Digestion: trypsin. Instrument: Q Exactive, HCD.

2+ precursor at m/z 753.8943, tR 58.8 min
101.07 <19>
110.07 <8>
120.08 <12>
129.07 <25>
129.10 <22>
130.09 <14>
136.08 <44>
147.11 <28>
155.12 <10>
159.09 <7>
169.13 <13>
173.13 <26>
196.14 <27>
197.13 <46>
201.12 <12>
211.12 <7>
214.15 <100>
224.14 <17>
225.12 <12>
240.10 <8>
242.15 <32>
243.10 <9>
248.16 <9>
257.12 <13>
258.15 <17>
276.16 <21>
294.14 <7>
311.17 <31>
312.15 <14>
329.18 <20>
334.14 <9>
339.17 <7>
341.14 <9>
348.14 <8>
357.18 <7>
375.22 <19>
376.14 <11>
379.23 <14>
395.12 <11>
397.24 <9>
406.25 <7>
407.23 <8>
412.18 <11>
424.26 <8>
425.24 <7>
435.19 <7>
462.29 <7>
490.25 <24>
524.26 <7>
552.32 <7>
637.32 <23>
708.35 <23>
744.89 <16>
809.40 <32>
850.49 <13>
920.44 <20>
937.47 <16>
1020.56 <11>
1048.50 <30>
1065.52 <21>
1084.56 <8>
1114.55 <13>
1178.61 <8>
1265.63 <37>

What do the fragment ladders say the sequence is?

Precursor m/z 753.8943, charge 2+, neutral mass 1505.774 Da.

y ions, from the C-terminus, starting at water plus a proton (19.018):
y1 147.11: +128.09 = K
y2 276.16: +129.05 = E
y3 375.22: +99.06 = V
y4 490.25: +115.03 = D
y5 637.32: +147.07 = F
y6 708.35: +71.03 = A
y7 809.40: +101.05 = T
y8 937.47: +128.07 = Q
y9 1065.52: +128.05 = Q
y10 1178.61: +113.09 = L/I
y11 1265.63: +87.02 = S
Whole peptide (MH+) minus the last y ion: 241.15 = a gap (could be L/I + Q, in either order)

b series from the N-terminal end, starting value H+ (1.007):
b2 242.15: +241.14 = a gap (could be L/I + Q, in either order)
b3 329.18: +87.03 = S

Combined: <241.14>SLQQTAFDVEK. These steps give only the mass of each gap. L = Leu or Ile.

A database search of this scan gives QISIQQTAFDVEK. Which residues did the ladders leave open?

- QI: calculated 241.143, observed 241.14
The whole peptide comes to 1505.773 Da, against 1505.774 measured.

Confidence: 0.99
Peaks accounted for: 214.15 [a2], 1265.63 [y11], 809.40 [y7], 242.15 [b2], 311.17 [b3-H2O], 1048.50 [y9-NH3], 147.11 [y1], 173.13 [internal IS-CO], 490.25 [y4], 637.32 [y5], 708.35 [y6], 129.10 [y1-H2O], 1065.52 [y9], 276.16 [y2], 920.44 [y8-NH3], 329.18 [b3], 375.22 [y3], 101.07 [a1], 224.14 [b2-H2O], 258.15 [y2-H2O], 744.89 [prec-H2O²⁺], 937.47 [y8], 312.15 [b3-NH3], 130.09 [y1-NH3], 257.12 [internal QQ], 1114.55 [b10-H2O], 201.12 [internal IS], 120.08 [Imm-F], 225.12 [b2-NH3], 334.14 [internal AFD], 424.26 [b4-H2O], 1178.61 [y10], 524.26 [y9-H2O²⁺], 435.19 [internal TAFD], 425.24 [b4-NH3], 552.32 [b5-H2O]